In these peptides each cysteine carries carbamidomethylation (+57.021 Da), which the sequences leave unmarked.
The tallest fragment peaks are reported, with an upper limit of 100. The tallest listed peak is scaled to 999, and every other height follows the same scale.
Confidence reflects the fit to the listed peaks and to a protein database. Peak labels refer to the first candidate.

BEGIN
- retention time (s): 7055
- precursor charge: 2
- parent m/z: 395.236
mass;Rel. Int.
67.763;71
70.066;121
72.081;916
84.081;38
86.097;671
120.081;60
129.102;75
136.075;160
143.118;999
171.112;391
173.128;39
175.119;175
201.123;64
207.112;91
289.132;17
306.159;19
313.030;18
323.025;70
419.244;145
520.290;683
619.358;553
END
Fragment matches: y1 +R = 175.119; y2 +M = 306.159; y3 +L = 419.244; y4 +T = 520.290; y5 +V = 619.358; b2 +GL = 171.112; y2-NH3 = 289.132; a2 = 143.118; internal VT-CO = 173.128; internal VT = 201.123; imm. V = 72.081; imm. L/I = 86.097
Best match: GLVTLMR - 99%
Elemental formula: C34H64N10O9S
Monoisotopic mass: 788.4578 Da
Backbone bonds with an ion: 5 of 6
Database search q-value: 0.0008
Neutral mass: 788.457 Da

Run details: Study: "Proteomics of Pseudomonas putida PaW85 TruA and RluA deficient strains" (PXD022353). The analysed material came from Pseudomonas putida KT2440. Sample conditions: strain: PaW85 (KT2440 isogenic); material: whole cells; genotype: wild type; medium: M9 glucose + casamino acids; time: mid-log phase. Digestion was done with trypsin. MS used: LTQ Orbitrap XL.